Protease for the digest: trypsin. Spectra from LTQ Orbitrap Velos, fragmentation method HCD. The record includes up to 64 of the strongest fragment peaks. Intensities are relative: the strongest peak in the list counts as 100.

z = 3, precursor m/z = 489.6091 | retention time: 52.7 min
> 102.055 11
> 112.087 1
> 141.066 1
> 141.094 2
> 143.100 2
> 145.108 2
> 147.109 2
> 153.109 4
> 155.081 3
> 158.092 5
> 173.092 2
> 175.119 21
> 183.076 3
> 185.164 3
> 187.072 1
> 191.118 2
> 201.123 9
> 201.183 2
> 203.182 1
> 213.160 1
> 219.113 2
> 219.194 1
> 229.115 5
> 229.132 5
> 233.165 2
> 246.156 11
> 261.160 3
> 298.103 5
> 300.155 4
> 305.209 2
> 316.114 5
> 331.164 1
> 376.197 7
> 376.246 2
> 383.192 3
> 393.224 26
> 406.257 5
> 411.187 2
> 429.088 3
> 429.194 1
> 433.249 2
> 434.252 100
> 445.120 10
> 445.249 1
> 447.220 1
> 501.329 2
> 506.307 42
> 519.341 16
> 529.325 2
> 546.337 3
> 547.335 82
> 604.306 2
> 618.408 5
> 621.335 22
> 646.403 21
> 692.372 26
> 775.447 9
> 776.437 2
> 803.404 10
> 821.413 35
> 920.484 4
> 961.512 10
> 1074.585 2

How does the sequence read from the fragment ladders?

The precursor at m/z 489.6091 with charge 3+ has a neutral mass of 1465.805 Da.

Series: y; read from: C-terminus; start: water plus a proton (19.018):
y1 175.119: +156.101 = R
y2 246.156: +71.037 = A
y3 393.224: +147.068 = F
y4 506.307: +113.083 = L/I
y5 621.335: +115.028 = D
y6 692.372: +71.037 = A
y7 821.413: +129.041 = E
y8 920.484: +99.071 = V
Last y ion to MH+: 546.33 = a gap that fits E + L/I, after taking off the terminal +304.21 (order open)

b series | from N-terminus | start H+ (1.007):
b1 434.252: +433.245 = E with the terminal +304.21
b2 547.335: +113.083 = L/I
b3 646.403: +99.068 = V
b4 775.447: +129.044 = E
b? 961.512: +186.065 = a gap that fits W, or A + D, or E + G (order open)
b? 1074.585: +113.073 = L/I
Subtract the last b ion from the whole peptide (MH+, less water): 374.22 = residues not identified by this step

[iTRAQ8plex]-ELVEADLFAR is the matched peptide, and its calculated mass is 1465.808 Da. These steps cannot tell L from I.

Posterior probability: 99%
Peaks accounted for:
* 102.055 = immonium E
* 112.087 = immonium R-NH3
* 158.092 = y1-NH3
* 175.119 = y1
* 185.164 = internal-LV-CO
* 187.072 = internal-AD
* 191.118 = internal-FA-CO
* 201.123 = internal-VE-CO
* 213.160 = internal-LV
* 219.113 = internal-FA
* 229.115 = internal-VE
* 229.132 = y2-NH3
* 233.165 = internal-LF-CO
* 246.156 = y2
* 261.160 = internal-LF
* 298.103 = internal-EAD-H2O
* 300.155 = internal-VEA
* 305.209 = cleaved tag
* 316.114 = internal-EAD
* 376.197 = y3-NH3
* 393.224 = y3
* 406.257 = a1
* 429.194 = internal-EADL
* 434.252 = b1
* 447.220 = internal-ADLF
* 506.307 = y4
* 519.341 = a2
* 529.325 = b2-H2O
* 547.335 = b2
* 604.306 = y5-NH3
* 618.408 = a3
* 621.335 = y5
* 646.403 = b3
* 692.372 = y6
* 775.447 = b4
* 776.437 = b4+i
* 803.404 = y7-H2O
* 821.413 = y7
* 920.484 = y8
* 961.512 = b6
* 1074.585 = b7